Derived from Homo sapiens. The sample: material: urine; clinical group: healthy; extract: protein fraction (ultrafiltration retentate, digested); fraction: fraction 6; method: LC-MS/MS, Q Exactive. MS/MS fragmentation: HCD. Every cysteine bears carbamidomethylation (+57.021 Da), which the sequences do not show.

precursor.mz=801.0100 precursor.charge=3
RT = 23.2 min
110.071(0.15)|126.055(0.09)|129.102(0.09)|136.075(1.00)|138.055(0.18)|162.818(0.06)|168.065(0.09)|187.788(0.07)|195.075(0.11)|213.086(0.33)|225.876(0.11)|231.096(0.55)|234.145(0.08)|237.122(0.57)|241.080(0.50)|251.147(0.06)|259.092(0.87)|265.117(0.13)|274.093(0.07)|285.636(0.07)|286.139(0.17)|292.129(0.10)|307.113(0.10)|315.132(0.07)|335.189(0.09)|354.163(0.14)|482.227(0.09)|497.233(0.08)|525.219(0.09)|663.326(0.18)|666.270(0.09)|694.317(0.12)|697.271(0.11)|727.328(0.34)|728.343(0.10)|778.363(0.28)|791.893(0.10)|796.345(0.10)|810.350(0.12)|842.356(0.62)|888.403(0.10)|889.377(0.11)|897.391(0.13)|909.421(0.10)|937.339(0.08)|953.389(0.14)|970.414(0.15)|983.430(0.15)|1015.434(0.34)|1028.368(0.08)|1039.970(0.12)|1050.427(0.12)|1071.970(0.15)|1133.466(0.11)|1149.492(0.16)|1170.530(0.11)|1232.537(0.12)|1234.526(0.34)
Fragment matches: 234.145: y2 +SK, 335.189: y3 +T, 482.227: y4 +M[Oxidation], 727.328: y7 +SGT, 842.356: y8 +D, 970.414: y9 +Q, 1133.466: y10 +Y, 1234.526: y11 +T, 1015.434: y19++, 1071.970: y20++ +L, 259.092: b2 +EE, 129.102: y1-H2O, 663.326: y7-CH4SO, 953.389: y9-NH3, 1170.530: y11-CH4SO, 983.430: y19-CH4SO++, 1039.970: y20-CH4SO++, 241.080: b2-H2O, 354.163: b3-H2O, 937.339: b9-H2O, 1050.427: b10-H2O, 1149.492: b11-H2O, 231.096: a2, 237.122: int. TY-CO, 265.117: int. TY, 286.139: int. LGD, 292.129: int. YQ, 110.071: immonium H, 136.075: immonium Y
Hits:
- EELGDGCGHLVTYQDSGTM[Oxidation]TSK (0.90)
Mods: oxidation on M19
Elemental formula: C97H153N27O40S2
Explained intensity: 70%
Backbone bonds with an ion: 10 of 21
From protein: Discoidin, CUB and LCCL domain-containing protein 1 (DCBLD1, Q8N8Z6)
Position in protein: 35-56
Species: Homo sapiens
Observed mass: 2400.008 Da